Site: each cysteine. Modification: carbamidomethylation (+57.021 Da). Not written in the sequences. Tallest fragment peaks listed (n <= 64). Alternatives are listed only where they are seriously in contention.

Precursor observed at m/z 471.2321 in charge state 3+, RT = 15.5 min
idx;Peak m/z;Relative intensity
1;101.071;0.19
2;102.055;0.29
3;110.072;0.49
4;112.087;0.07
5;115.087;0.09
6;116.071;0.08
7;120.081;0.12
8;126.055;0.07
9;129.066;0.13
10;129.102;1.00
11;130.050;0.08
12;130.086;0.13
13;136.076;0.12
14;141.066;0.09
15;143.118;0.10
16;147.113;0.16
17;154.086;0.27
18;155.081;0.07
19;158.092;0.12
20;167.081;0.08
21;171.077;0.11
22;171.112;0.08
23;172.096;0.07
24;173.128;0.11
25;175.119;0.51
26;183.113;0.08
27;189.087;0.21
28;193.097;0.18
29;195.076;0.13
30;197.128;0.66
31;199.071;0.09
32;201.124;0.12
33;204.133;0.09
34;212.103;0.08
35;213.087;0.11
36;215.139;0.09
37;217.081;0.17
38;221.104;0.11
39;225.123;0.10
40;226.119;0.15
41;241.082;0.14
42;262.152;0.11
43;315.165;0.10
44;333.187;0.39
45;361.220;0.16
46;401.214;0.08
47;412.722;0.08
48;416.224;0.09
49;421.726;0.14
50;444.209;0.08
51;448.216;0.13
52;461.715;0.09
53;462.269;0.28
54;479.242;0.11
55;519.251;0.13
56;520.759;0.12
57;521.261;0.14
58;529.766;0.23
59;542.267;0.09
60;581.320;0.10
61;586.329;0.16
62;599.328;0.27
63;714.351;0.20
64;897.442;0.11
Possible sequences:
  [-17.0265]-QEITDKDHTVSR - 0.99
Chemical formula: C58H94N18O23 | From protein: Rho-associated protein kinase 1 (ROCK1, Q13464) | Measured neutral mass: 1410.674 Da
What each peak is: 101.07 [immonium Q]; 102.06 [immonium E]; 110.07 [immonium H]; 112.09 [immonium R-NH3]; 158.09 [y1-NH3]; 175.12 [y1]; 213.09 [a2]; 241.08 [b2]; 262.15 [y2]; 361.22 [y3]; 412.72 [y7-H2O++]; 421.73 [y7++]; 462.27 [y4]; 479.24 [y8++]; 520.76 [y9-H2O++]; 521.26 [y9-H2O++ isotope]; 529.77 [y9++]; 581.32 [y5-H2O]; 599.33 [y5]; 714.35 [y6]

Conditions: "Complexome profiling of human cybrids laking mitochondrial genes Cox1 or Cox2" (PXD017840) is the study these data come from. Sample origin: Homo sapiens. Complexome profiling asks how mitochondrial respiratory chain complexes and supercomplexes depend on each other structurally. Recorded for this sample: run type: fraction series; strain: 143B osteosarcoma-derived cybrid; genotype: lacking mitochondrial MT-CO2 (Cox2); extract: blue-native gel slice, in-gel tryptic digest; fraction: 31. The digestion used trypsin. The fragmentation method was HCD, and the measurements were made on Q Exactive.